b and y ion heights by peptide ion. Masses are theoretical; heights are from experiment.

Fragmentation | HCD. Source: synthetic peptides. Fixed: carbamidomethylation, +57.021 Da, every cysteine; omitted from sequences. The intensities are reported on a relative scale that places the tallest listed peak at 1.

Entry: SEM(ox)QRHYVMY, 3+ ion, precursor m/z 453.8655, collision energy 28
182.081=0.45 y1,217.082=0.01 b2,313.122=0.03 y2,393.172=0.20 b6 2+,474.703=0.79 b7 2+,
524.237=1.00 b8 2+,572.257=0.02 y8 2+,589.758=0.16 b9 2+,636.779=0.01 y9 2+,648.277=0.01 b5,
785.336=0.14 b6,948.399=0.02 b7,1047.468=0.02 b8

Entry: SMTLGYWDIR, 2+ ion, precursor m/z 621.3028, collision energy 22
175.119=0.05 y1,219.080=0.26 b2,288.203=0.16 y2,320.127=0.30 b3,403.230=0.06 y3,
490.233=0.05 b5,512.267=0.29 y8 2+,589.309=0.27 y4,653.296=0.09 b6,752.373=0.20 y5,
809.394=1.00 y6,922.478=0.26 y7,1023.526=0.50 y8

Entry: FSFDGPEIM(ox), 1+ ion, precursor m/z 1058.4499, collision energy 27
166.053=0.07 y1,235.108=0.05 b2,279.137=0.35 y2,408.180=0.02 y3,497.203=0.13 b4,
505.233=1.00 y4,554.225=0.08 b5,562.254=0.80 y5,651.277=0.04 b6,677.281=0.30 y6,
780.320=0.50 b7,824.349=0.26 y7,893.404=0.54 b8,911.382=0.06 y8

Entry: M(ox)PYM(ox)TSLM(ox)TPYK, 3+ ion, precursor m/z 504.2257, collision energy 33
147.113=0.74 y1,245.095=0.39 b2,310.176=0.39 y2,407.229=1.00 y3,408.159=0.79 b3,
428.218=0.11 y7 2+,508.277=0.36 y4,555.194=0.58 b4,655.312=0.35 y5,656.242=0.25 b5,
743.274=0.32 b6,768.396=0.17 y6

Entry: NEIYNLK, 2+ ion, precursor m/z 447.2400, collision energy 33
147.113=0.67 y1,260.197=1.00 y2,390.219=0.37 y6 2+,634.283=0.96 b5,747.367=0.04 b6

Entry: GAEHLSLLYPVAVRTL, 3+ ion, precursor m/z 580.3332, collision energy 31
132.102=0.02 y1,378.242=0.62 y7 2+,389.251=0.03 y3,395.167=0.03 b4,411.229=0.02 b8 2+,
459.774=0.06 y8 2+,488.319=0.11 y4,508.251=0.09 b5,541.287=0.02 b10 2+,559.356=0.68 y5,
595.283=0.08 b6,658.425=0.32 y6,708.367=0.28 b7,755.477=1.00 y7,804.449=0.02 b15 2+,
821.452=0.52 b8,918.541=0.06 y8,984.515=0.20 b9

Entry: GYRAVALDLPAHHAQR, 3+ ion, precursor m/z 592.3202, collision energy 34
175.119=0.19 y1,256.140=0.06 y4 2+,303.178=0.04 y2,324.670=0.22 y5 2+,360.188=0.05 y6 2+,
374.215=0.15 y3,377.193=0.03 b3,408.715=0.38 y7 2+,423.727=0.03 b8 2+,448.230=0.02 b4,
465.257=0.18 y8 2+,511.274=0.40 y4,547.299=0.05 b5,618.336=0.11 b6,632.844=0.02 b12 2+,
648.332=0.20 y5,719.370=0.16 y6,816.422=0.37 y7,846.447=1.00 b8,929.506=0.03 y8,
959.531=0.16 b9,1127.621=0.06 b11,1264.680=0.03 b12

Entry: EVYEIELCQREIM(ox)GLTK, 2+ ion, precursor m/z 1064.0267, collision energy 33
147.113=0.36 y1,229.118=0.77 b2,248.160=1.00 y2,361.245=0.10 y3,392.182=0.61 b3,
418.266=0.56 y4,521.224=0.87 b4,565.301=0.29 y5,634.308=0.31 b5,660.816=0.08 b10 2+,
678.385=0.10 y6,682.855=0.12 y11 2+,763.351=0.24 b6,803.918=0.18 y13 2+,868.440=0.12 y14 2+,
876.435=0.09 b7,949.971=0.42 y15 2+,963.529=0.14 y8,999.505=0.11 y16 2+,1091.588=0.09 y9,
1251.618=0.37 y10,1320.625=0.14 b10,1364.703=0.33 y11,1449.668=0.28 b11,1493.745=0.50 y12,
1562.752=0.34 b12,1606.829=0.14 y13,1709.787=0.09 b13,1735.872=0.12 y14,1879.893=0.09 b15,
1980.941=0.08 b16

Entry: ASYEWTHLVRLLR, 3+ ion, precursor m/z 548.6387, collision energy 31
159.076=0.16 b2,175.119=0.16 y1,288.203=0.06 y2,322.140=0.03 b3,451.182=0.05 b4,
453.803=0.15 y7 2+,504.327=0.35 y8 2+,597.367=1.00 y9 2+,661.888=0.99 y10 2+,735.399=0.06 b12 2+,
743.420=0.68 y11 2+,786.936=0.39 y12 2+

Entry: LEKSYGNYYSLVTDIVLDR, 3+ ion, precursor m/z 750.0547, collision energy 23
175.119=0.04 y1,243.134=0.04 b2,290.146=0.07 y2,371.229=0.02 b3,403.230=0.16 y3,
416.232=0.06 y7 2+,458.261=0.01 b4,465.766=0.05 y8 2+,478.230=0.04 b8 2+,502.298=0.27 y4,
522.308=0.02 y9 2+,559.761=0.04 b9 2+,565.824=0.02 y10 2+,603.277=0.10 b10 2+,615.382=0.17 y5,
621.324=0.02 b5,647.356=0.02 y11 2+,659.819=0.14 b11 2+,678.346=0.03 b6,709.354=0.14 b12 2+,
730.409=0.35 y6,759.877=0.08 b13 2+,792.389=0.06 b7,814.420=0.01 y14 2+,817.391=0.14 b14 2+,
831.457=1.00 y7,873.933=0.06 b15 2+,923.467=0.03 b16 2+,930.525=0.46 y8,955.452=0.12 b8,
980.009=0.01 b17 2+,1003.515=0.03 y17 2+,1043.609=0.11 y9,1118.515=0.06 b9,1130.642=0.20 y10,
1205.547=0.08 b10,1293.705=0.03 y11,1318.631=0.11 b11,1417.700=0.04 b12,1633.774=0.01 b14

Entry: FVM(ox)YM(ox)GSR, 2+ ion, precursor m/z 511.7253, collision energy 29
175.119=0.03 y1,247.144=0.40 b2,262.151=0.02 y2,315.139=0.02 y5 2+,319.172=0.16 y3,
388.657=0.23 y6 2+,394.180=0.21 b3,438.191=0.19 y7 2+,466.208=0.18 y4,557.243=0.01 b4,
629.271=0.69 y5,776.307=1.00 y6,875.375=0.11 y7